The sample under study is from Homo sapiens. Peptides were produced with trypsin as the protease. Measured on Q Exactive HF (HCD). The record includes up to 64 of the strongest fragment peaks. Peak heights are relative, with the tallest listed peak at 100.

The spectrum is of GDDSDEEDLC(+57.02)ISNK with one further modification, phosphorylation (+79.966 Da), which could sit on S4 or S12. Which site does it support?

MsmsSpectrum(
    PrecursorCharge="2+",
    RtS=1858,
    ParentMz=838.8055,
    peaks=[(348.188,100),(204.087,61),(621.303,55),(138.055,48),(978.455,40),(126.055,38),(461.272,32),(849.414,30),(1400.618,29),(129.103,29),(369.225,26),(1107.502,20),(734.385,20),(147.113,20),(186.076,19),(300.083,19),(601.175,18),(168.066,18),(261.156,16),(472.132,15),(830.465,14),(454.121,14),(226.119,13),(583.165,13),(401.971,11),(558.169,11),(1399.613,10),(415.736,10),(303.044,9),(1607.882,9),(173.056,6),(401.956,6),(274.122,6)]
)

Evidence: y3 at 348.188, y5 at 621.303 and y8 at 978.455. Fits S4. Does not fit S12. The location is S4: GDDS(+79.97)DEEDLC(+57.02)ISNK.

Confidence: almost certain, 99%
Marked peaks: 147.11 is y1 | 261.16 is y2 | 348.19 is y3 | 461.27 is y4 | 621.30 is y5 | 734.39 is y6 | 849.41 is y7 | 978.46 is y8 | 1107.50 is y9 | 173.06 is b2 | 129.10 is y1-H2O | 472.13 is b5-H3PO4 | 601.18 is b6-H3PO4 | 274.12 is int. LC(+57.02)